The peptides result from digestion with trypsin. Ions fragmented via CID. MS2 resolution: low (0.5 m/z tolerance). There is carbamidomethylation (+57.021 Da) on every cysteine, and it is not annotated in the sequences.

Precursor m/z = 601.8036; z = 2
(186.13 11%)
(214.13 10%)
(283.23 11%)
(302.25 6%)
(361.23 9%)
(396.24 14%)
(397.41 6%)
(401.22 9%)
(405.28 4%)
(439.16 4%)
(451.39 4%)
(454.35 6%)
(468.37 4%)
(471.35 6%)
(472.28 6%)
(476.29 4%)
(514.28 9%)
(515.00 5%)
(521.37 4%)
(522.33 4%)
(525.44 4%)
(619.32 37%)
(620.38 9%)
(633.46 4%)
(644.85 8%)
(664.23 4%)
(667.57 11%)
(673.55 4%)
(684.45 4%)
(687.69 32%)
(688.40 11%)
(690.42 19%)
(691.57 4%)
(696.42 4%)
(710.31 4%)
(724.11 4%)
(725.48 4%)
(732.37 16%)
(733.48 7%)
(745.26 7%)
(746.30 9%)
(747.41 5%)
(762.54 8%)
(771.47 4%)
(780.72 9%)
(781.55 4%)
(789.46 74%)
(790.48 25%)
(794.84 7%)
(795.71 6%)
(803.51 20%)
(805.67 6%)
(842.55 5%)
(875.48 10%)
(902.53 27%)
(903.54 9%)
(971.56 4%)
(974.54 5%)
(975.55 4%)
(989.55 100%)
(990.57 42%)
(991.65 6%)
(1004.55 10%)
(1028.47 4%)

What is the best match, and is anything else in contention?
{"NVSLGIEEGER": "near certain, 99%"}

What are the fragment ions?
a(2): 186.13
b(2): 214.13
b(3)-H2O: 283.23
y(3): 361.23
b(4)-H2O: 396.24
b(5)-NH3: 454.35
b(5): 471.35
y(4)-H2O: 472.28
y(5): 619.32
y(5) M+1: 620.38
b(7)-NH3: 696.42
y(6): 732.37
y(6) M+1: 733.48
y(7)-H2O: 771.47
y(7): 789.46
y(7) M+1: 790.48
b(8): 842.55
y(8): 902.53
y(8) M+1: 903.54
y(9)-H2O: 971.56
y(9): 989.55
y(9) M+1: 990.57
b(10): 1028.47

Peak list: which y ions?
y3, y5, y6, y7, y8 and y9.

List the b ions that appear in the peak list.
b2, b5, b8 and b10.

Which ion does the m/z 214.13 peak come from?
Peak m/z 214.13 -> b(2): the first 2 residues (NV), charge 1+.

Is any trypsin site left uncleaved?
Missed sites: 0.